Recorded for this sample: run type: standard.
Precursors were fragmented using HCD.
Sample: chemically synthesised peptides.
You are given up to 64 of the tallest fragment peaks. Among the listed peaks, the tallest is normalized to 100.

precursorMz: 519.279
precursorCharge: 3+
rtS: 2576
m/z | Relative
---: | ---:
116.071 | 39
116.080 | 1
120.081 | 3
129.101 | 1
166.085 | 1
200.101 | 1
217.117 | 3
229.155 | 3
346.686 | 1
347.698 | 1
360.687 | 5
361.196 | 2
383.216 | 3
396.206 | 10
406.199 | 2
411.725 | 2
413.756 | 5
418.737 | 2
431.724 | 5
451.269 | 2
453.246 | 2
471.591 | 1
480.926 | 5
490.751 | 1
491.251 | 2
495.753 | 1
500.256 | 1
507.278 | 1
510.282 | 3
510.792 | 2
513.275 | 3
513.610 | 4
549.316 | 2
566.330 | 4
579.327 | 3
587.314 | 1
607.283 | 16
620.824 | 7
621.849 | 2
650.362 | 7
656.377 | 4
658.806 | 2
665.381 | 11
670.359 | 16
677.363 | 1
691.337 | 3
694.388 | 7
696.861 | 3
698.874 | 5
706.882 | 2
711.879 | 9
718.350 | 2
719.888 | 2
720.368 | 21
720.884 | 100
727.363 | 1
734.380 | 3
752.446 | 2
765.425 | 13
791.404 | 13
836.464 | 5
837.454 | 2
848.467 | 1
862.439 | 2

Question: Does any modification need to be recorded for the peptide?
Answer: Modifications to report: none.

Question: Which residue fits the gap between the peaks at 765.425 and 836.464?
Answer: Here the gap is 71.039, a match for alanine (A) with its residue mass of 71.037.

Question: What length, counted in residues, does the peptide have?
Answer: It has 14 residues.

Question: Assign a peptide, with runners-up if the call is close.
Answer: RTFSDLAAQLHVTP
Est. probability: 99%

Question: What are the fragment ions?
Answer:
ion	m/z
y1	116.071
imm. F	120.081
internal-AQ	200.101
y2	217.117
y6^2+	347.698
b6^2+	360.687
y7^2+	383.216
b7^2+	396.206
y8^2+	418.737
b8^2+	431.724
internal-LHVT	451.269
y4	453.246
b9^2+	495.753
precursor-18^3+	513.275
precursor-18^3+ iso1	513.610
y5	566.330
b5	607.283
b11^2+	620.824
b12^2+	670.359
y6-17	677.363
y6	694.388
b13-18^2+	711.879
b6	720.368
b13^2+	720.884
y7	765.425
b7	791.404
y8	836.464
b8	862.439

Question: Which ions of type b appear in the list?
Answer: b5, b6, b7, b8, b9, b11, b12 and b13.